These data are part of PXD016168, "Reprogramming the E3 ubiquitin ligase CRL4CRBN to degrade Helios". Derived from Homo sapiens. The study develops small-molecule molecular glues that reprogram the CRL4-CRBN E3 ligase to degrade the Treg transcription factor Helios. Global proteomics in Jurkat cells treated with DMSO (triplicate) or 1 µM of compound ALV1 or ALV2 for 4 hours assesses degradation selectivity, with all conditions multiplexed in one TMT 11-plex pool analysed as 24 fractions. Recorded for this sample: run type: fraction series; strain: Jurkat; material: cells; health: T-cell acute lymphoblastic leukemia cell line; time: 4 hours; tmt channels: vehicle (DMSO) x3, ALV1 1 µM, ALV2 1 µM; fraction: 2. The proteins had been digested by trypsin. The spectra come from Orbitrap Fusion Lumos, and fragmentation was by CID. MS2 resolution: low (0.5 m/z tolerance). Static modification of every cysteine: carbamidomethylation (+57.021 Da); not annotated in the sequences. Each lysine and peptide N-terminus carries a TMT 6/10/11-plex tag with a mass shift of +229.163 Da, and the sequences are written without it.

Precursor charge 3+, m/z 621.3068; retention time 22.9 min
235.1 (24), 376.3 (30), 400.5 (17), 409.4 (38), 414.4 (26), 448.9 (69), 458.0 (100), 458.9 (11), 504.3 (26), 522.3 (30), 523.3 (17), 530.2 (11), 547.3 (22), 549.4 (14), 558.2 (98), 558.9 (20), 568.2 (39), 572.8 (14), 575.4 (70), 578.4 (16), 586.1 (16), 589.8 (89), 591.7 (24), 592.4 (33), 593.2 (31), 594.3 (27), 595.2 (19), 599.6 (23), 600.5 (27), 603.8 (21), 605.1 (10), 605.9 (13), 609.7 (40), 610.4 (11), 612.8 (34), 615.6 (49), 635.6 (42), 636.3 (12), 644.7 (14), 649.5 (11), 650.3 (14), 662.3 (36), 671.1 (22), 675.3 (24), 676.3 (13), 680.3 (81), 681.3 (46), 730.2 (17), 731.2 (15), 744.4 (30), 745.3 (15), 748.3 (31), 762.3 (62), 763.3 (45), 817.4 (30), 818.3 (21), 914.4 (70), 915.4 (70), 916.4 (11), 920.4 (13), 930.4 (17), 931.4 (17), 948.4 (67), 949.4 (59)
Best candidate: STEQSWPHSAPYSR
Confidence: firm, 99%
Modified residues: only the fixed ones | Molecular formula: C79[13C]4H121N22[15N]O26 | Monoisotopic mass: 1860.8958 Da | Precursor error: +1.5 ppm | Share of listed intensity explained: 40% | Bond coverage: 8 of 13 | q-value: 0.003 | Protein's organism: Homo sapiens | Order not shown by the fragments: S1-E3, P11-R14
Matched peaks:
y7(2+): 409.4
y8(2+): 458.0
y4: 522.3
b3: 547.3
b8(2+): 591.7
y5: 593.2
precursor-18(3+): 615.6
b9(2+): 635.6
b10(2+): 671.1
b4: 675.3
b4+i: 676.3
y6: 680.3
y6+i: 681.3
b5-18: 744.4
b5: 762.3
y7: 817.4
y8: 914.4
a6: 920.4
b6-18: 930.4
b6-17: 931.4
b6: 948.4